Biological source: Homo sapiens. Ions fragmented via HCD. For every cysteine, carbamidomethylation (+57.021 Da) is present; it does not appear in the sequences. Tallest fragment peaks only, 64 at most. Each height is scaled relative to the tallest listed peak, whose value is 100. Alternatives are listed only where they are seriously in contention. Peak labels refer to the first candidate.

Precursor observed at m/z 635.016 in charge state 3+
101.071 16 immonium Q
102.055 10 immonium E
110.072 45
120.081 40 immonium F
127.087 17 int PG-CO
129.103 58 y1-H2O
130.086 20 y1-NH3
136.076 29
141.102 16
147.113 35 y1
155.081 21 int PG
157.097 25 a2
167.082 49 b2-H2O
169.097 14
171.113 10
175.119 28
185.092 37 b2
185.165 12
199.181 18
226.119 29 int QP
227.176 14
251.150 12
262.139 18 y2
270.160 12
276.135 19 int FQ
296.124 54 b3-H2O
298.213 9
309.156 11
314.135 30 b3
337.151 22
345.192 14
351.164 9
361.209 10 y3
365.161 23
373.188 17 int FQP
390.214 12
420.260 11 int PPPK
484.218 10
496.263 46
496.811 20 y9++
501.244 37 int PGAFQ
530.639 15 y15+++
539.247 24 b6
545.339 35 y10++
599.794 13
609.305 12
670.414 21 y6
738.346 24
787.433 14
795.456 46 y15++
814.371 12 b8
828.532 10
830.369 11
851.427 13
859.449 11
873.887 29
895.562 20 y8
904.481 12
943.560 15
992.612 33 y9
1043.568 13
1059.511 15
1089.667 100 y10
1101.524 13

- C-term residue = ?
  Lysine, symbol K.

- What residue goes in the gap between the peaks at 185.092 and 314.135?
  A difference of 129.043 is observed; it matches glutamate (E), residue mass 129.043.

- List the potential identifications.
  PSEPGAFQPPPKPVIVDK 0.99